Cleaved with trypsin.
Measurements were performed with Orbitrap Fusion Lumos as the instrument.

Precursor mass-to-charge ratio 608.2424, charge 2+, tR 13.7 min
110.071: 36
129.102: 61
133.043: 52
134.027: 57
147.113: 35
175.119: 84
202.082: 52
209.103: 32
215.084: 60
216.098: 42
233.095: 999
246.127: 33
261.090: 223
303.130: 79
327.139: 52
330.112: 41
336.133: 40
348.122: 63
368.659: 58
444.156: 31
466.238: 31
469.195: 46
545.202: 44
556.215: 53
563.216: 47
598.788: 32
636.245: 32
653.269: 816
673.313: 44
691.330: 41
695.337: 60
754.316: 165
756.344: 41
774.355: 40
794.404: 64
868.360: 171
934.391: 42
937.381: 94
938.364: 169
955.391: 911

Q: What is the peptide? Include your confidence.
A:
  C(cm)VSNTPGYC(cm)R, 99%

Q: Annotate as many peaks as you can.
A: a2+ 233.095, y8+ 955.391, y5+ 653.269, b2+ 261.090, y7+ 868.360, y8-NH3+ 938.364, y6+ 754.316, y8-H2O+ 937.381, y1+ 175.119, internal-SNT 303.130, b3+ 348.122, y6-H2O++ 368.659, a1+ 134.027, y4+ 556.215, internal-SN 202.082, y5++ 327.139, b5+ 563.216, y8-H2O++ 469.195, b5-H2O+ 545.202, internal-NT 216.098, b3-H2O+ 330.112, y2+ 336.133, y5-NH3+ 636.245, b4-H2O+ 444.156